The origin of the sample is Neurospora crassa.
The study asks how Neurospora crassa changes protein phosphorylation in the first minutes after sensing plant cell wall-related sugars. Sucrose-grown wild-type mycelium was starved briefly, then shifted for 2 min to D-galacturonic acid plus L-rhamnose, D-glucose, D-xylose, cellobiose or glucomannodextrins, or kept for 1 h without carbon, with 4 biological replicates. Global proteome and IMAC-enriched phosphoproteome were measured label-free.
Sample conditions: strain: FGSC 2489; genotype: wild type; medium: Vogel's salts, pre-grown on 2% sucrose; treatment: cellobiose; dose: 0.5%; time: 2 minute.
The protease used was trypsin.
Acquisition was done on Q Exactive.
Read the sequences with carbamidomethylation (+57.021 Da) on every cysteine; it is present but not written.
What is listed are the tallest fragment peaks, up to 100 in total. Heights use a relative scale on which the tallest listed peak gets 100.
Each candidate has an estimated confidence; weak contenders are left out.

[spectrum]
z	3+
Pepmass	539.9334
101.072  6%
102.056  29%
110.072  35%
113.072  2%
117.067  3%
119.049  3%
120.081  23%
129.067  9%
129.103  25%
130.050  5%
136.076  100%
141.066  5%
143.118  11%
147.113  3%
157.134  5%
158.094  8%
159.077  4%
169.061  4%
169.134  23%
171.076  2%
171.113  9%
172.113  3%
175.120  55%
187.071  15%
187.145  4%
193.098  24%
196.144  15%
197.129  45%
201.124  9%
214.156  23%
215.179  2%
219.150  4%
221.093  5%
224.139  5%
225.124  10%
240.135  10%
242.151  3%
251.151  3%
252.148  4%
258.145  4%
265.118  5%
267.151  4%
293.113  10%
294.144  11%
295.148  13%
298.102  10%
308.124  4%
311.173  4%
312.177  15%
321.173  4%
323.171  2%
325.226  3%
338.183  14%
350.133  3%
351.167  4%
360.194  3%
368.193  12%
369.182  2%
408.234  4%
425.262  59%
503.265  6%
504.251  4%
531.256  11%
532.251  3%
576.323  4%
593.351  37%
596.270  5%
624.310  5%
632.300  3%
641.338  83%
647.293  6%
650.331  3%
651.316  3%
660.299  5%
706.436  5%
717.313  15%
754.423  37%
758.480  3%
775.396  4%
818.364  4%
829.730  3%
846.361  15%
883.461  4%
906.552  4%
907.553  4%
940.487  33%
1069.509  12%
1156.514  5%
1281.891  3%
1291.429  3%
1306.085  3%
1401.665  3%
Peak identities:
136.076 → immonium Y
641.338 → y5
425.262 → y3
175.120 → y1
754.423 → y6
110.072 → immonium H
940.487 → y8
102.056 → immonium E
193.098 → internal GY-CO
214.156 → a2
717.313 → b7-H2O
846.361 → b8-H2O
312.177 → y2
187.071 → internal EG
295.148 → y2-NH3
368.193 → b4-H2O
531.256 → b5-H2O
240.135 → internal LSG-H2O
293.113 → internal YE
225.124 → b2-NH3
201.124 → internal LS
158.094 → y1-NH3
101.072 → a1
224.139 → b2-H2O
265.118 → internal YE-CO
660.299 → b6-H2O
624.310 → y5-NH3
221.093 → internal GY
308.124 → internal SGY
883.461 → y7
258.145 → internal LSG
169.061 → internal EG-H2O
159.077 → internal EG-CO
408.234 → y3-NH3
311.173 → b3-H2O
321.173 → y5(2+)
242.151 → b2
350.133 → internal GYE
251.151 → internal LH
369.182 → b4-NH3
Candidate: QLSGYEGEITDLHR, confident, 99%
Modified residues: none | Calculated monoisotopic mass: 1616.7794 Da | Explained intensity: 64% | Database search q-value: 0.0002 | Source protein: Isoleucine--tRNA ligase, cytoplasmic (NCU03575, Q1K4T0) | Location: 485-498